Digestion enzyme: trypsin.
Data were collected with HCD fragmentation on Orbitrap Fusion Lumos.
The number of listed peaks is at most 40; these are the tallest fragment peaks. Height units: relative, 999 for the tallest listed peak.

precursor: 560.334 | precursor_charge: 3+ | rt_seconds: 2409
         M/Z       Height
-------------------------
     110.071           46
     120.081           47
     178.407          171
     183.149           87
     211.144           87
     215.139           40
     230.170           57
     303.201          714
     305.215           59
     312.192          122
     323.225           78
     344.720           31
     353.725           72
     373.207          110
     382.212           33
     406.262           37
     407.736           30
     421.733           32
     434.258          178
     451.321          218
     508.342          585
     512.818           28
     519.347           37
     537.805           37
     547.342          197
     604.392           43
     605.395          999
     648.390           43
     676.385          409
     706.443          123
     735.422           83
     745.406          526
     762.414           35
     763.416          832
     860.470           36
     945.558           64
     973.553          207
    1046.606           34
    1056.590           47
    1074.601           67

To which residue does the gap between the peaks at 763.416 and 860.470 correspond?
Spacing 97.054 -> proline (P), residue mass 97.053.

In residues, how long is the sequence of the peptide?
The peptide has 10 residues.

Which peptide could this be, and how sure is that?
1) (+304.21)-ELESPLTPGK(+304.21)	almost certain, 99%

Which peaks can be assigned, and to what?
internal PL-CO (183.149), internal PL (211.144), internal LT (215.139), y3++ (303.201), intact tag (305.215), internal PLT (312.192), y4-H2O++ (344.720), y4++ (353.725), a1+ (406.262), b1+ (434.258), y1+ (451.321), y2+ (508.342), a2+ (519.347), b2+ (547.342), y3+ (605.395), a3+ (648.390), b3+ (676.385), y4+ (706.443), a4+ (735.422), b4-H2O+ (745.406), b4+ (763.416), b5+ (860.470), a6+ (945.558), b6+ (973.553), a7+ (1046.606), b7-H2O+ (1056.590), b7+ (1074.601)